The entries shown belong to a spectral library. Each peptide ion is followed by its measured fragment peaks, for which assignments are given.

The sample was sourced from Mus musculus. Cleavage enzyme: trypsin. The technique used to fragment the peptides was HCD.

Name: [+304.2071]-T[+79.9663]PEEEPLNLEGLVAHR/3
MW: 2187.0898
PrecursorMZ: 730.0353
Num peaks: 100
110.071 5 immonium H
120.080 4
136.075 3
138.055 2
141.102 2
148.798 2
148.803 3
148.811 7
148.816 8
148.821 3
148.824 3
148.829 3
169.097 2
169.133 2
175.118 14 y1
181.597 10
183.112 2
183.149 15
200.139 4
209.103 3
211.144 8
227.102 6
228.134 4
229.158 12
230.170 4
238.117 3
241.081 3
243.155 3
248.193 4
251.203 2
252.145 2
259.092 3
274.187 3
280.165 2
293.679 5
295.151 3 y2-NH3
305.214 10 cleaved tag
307.676 5
312.177 5 y2
323.224 3
325.186 13 internal-PLN
338.134 3 internal-PEE-H2O
356.144 4 internal-PEE
363.192 2
366.187 2 y3-NH3
372.197 3
383.214 10 y3
388.251 46
388.288 2
392.246 6
393.249 6
404.282 2
406.261 4
418.297 3
438.271 2 internal-PLNL
451.319 7
465.256 2 y4-NH3
482.282 8 y4
485.187 3 internal-PEEE
485.244 2
485.301 2 b2-H3PO4
486.227 9 b1
505.329 2
506.332 7
530.324 3
545.343 2
548.371 3
563.354 9
595.366 3 y5
606.396 2
614.346 6 b3-H3PO4
625.244 2
632.375 100
635.361 3 y6-NH3
635.403 2
650.385 20
652.387 31 y6
712.322 11 b3
743.388 9 b4-H3PO4
763.419 4 y7-H2O
781.429 28 y7
788.457 3
841.364 9 b4
844.433 3
872.430 20 b5-H3PO4
890.442 3
894.513 15 y8
952.395 3 b5-H2O
970.406 20 b5
991.533 4 y9-NH3
1008.556 18 y9
1019.523 2
1020.526 2
1121.639 3 y10
1122.643 5
1132.611 2
1133.611 3
1201.668 2 y11-NH3
1218.692 8 y11
1219.695 9 y11 isotope
Assignment confidence: 99%

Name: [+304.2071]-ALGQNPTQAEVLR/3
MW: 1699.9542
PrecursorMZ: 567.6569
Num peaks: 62
116.268 5
124.402 6
148.734 7
148.760 7
148.765 7
148.770 9
148.774 10
148.778 8
148.783 9
148.787 10
148.792 21
148.796 18
148.801 33
148.806 21
148.810 66
148.815 100
148.820 40
148.825 27
148.829 34
148.834 16
148.839 20
148.847 17
148.852 6
148.856 16
148.865 6
148.883 8
148.887 9
148.892 7
148.914 7
151.140 7
175.118 8 y1
181.595 100
196.807 7
219.187 9
221.680 7
236.355 7
260.912 7
268.440 7
298.142 9
323.734 7
361.149 12
376.251 35 b1
377.272 8
470.782 8
489.335 23 b2
489.782 8
495.262 9
510.593 8
546.356 21 b3
587.352 19 y5
626.178 8
674.415 14 b4
694.141 8
715.407 12 y6
715.479 9
723.392 9
743.437 11
788.461 14 b5
790.482 9
795.635 9
816.458 12 y7
913.508 29 y8
Assignment confidence: 99%

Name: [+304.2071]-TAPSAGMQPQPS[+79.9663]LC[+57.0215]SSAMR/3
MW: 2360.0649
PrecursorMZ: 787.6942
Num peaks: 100
110.052 2
113.071 4
115.086 9
138.055 2
158.092 2 y1-NH3
161.074 5 internal-GM-CO
167.081 5
175.118 10 y1
181.595 21
183.112 2
189.069 3 internal-GM
198.123 10 internal-QP-CO
208.107 4
209.091 4
226.118 27 internal-QP
230.170 4
238.118 3
246.156 2
260.106 6 internal-MQ
280.166 3
305.214 5 cleaved tag
306.159 4 y2
313.150 3 internal-PSAG
322.190 5
331.195 3
337.150 4
343.711 3
357.708 10
362.235 4
363.202 3
371.137 4
378.266 2 a1
386.219 3
395.224 9
406.261 26 b1
420.241 6
433.272 2
449.304 5 a2
451.319 8
459.288 6 b2-H2O
464.227 5 y4
472.251 3
476.297 2
477.298 48 b2
488.745 3
495.728 5 y9-H3PO4++
509.180 2
544.716 4 y9++
545.216 4 y9++ isotope
551.259 13 y5
572.247 4 internal-PSAGMQ
588.330 4
591.266 2
598.228 3
599.769 2
608.781 3
633.388 2 a4
638.322 4
643.372 14 b4-H2O
661.382 20 b4
663.307 2
704.425 5 a5
711.289 13 y6
714.409 2 b5-H2O
732.419 16 b5
738.918 9
747.926 2
771.431 3 b6-H2O
789.440 78 b6
816.439 4
822.409 3
824.373 9 y7
892.486 7 a7
893.394 9 y8-H3PO4
920.480 22 b7
921.389 33
937.507 4
960.435 3
972.435 3
973.430 3
976.481 4
990.447 100 y9-H3PO4
991.382 2
1008.455 3
1020.543 4 a8
1048.539 18 b8
1088.424 3 y9
1089.564 2
1101.482 3
1102.481 4
1118.506 4 y10-H3PO4
1189.594 2
1197.542 2
1198.542 3
1215.557 43 y11-H3PO4
1215.663 2
1216.560 50 y11-H3PO4 isotope
1233.571 4
1234.571 7
1314.536 3
Assignment confidence: 99%

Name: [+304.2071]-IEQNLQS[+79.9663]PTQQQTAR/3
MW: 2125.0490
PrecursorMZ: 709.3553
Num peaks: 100
167.081 10
175.119 19 y1
180.077 4
181.060 7
181.591 8
181.598 45
195.076 5
195.655 7
198.087 6
200.140 4
212.103 8
224.102 14
226.081 7
230.170 16
240.097 7
242.149 5 internal-LQ
243.108 6 internal-QN
246.156 13 y2
250.119 10
264.133 6
274.173 6
294.144 6
294.176 4
305.214 22 cleaved tag
331.711 6
337.113 6
338.203 6
347.203 15 y3
362.111 12
366.221 8
386.218 4
390.303 21 a1
392.246 7
395.223 8
405.175 4
418.298 75 b1
418.317 6
422.145 4
451.319 26
451.767 6
458.234 6 y4-NH3
463.275 5
465.241 7 y8++
472.280 6
475.261 26 y4
479.278 11
491.241 8
499.753 19 y9-H3PO4++
500.255 27
508.340 13
512.262 21
519.344 6 a2
547.340 79 b2
552.286 4
553.810 5
555.278 7
564.366 9
565.363 9
585.307 6 y5-H2O
586.293 9 y5-NH3
603.318 30 y5
631.838 4
647.403 7 a3
660.850 5
662.375 4
662.415 15
675.398 55 b3
690.373 20
691.387 14
714.351 13 y6-NH3
731.378 26 y6
731.431 6
759.430 14
761.446 22 a4
772.419 9 b4-NH3
789.441 100 b4
828.490 4
832.425 29 y7
842.410 7
844.401 4
860.474 7
874.529 9 a5
902.524 27 b5
911.471 6 y8-H2O
912.458 5 y8-NH3
929.478 56 y8
974.526 5
980.487 5
998.498 26 y9-H3PO4
1026.495 6
1030.587 8 b6
1091.517 4
1092.518 5
1099.605 10 b7-H3PO4
1103.561 8
1108.551 6
1109.534 26
1126.556 24 y10-H3PO4
1127.560 32 y10-H3PO4 isotope
1240.647 5
Assignment confidence: 99%

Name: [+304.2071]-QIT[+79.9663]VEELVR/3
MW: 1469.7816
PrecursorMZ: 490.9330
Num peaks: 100
110.096 1
116.070 1
138.091 2
141.102 1
142.097 1
155.117 9
158.092 2 y1-NH3
159.091 6
167.081 3
169.097 1
170.060 1
175.118 18 y1
181.597 16
183.112 5
185.092 2
185.164 2
197.128 2
203.142 5
215.139 2 internal-EL-CO
217.140 3
229.118 2 internal-VE
230.170 2
241.081 1 internal-EE-H2O
243.133 2 internal-EL
246.123 2
248.193 1
250.118 2
251.171 4
256.128 1
257.160 5 y2-NH3
259.092 6 internal-EE
268.201 3
274.187 7 y2
299.187 1
301.203 1
305.214 9 cleaved tag
306.687 2
310.689 2
312.154 2
313.184 4
315.200 6
321.697 4
322.240 12
335.695 2
342.223 8
350.736 80
354.165 3 internal-EEL-H2O
363.708 1 y6-H2O++
364.733 3
370.244 3 y3-NH3
372.175 4 internal-EEL
376.250 5
386.219 2
387.270 17 y3
405.277 13 a1
406.260 1
429.255 4
432.269 3
433.272 100 b1
441.197 3
451.319 11
458.274 4 p-H3PO4+++
460.250 1
469.255 2
475.767 2
493.777 1
498.301 6 y4-H2O
499.286 1 y4-NH3
501.334 2
504.308 2
516.312 31 y4
517.778 2
518.360 5 a2
529.327 2 b2-NH3
546.355 19 b2
554.280 1
603.376 1
627.344 12 y5-H2O
629.392 22 b3-H3PO4
637.395 2
645.354 60 y5
655.339 2
670.381 1
700.464 1
724.429 2
728.460 3 b4-H3PO4
744.422 15 y6
753.419 1
754.407 2
770.401 2
771.429 5
809.449 2
811.427 2
827.459 29 y7-H3PO4
837.442 1
855.453 9
857.502 1 b5-H3PO4
940.542 6 y8-H3PO4
986.543 2 b6-H3PO4
1068.598 2
Assignment confidence: 99%